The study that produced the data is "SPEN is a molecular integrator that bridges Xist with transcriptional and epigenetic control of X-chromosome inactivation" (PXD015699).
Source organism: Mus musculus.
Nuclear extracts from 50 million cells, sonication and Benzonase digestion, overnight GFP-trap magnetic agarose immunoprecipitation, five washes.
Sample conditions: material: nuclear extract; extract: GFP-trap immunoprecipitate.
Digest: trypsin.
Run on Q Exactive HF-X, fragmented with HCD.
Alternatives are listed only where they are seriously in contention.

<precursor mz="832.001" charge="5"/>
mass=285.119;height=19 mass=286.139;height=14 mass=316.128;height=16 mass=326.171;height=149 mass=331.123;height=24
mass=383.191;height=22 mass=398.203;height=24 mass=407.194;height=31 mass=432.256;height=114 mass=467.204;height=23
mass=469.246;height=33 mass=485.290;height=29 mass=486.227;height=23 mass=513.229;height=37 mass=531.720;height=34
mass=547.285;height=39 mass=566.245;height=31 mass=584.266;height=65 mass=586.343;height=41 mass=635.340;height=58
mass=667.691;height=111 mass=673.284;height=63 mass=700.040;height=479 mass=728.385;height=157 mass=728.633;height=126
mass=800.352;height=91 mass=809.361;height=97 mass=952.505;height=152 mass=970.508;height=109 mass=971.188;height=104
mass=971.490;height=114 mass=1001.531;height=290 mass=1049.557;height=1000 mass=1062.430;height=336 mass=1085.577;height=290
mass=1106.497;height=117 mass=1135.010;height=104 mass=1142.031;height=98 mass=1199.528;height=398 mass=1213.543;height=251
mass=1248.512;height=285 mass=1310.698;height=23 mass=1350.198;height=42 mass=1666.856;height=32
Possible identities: {"[-17.0265]-QNSHFSTM[+15.9949]EWPIDGGTSLAPPPPQRDLLLTGHEDGTVR": "90%"}
PTMs: cyclisation to pyroglutamate on the N-terminus and oxidation on M8
Chemical formula: C181H275N51O60S
Calculated mass: 4154.9756 Da
Explained intensity: 42%
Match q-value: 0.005
Taxon: Mus musculus
Identified fragments:
285.119  a3
286.139  int(IDG)
326.171  int(PID)
331.123  int(DGGT)
383.191  int(PIDG)
407.194  y7++
432.256  y4
486.227  y9++
547.285  y5
635.340  y17+++
667.691  y18+++
700.040  y19+++
952.505  y17++
970.508  y28+++
1049.557  y19++
1310.698  y12
1350.198  y26++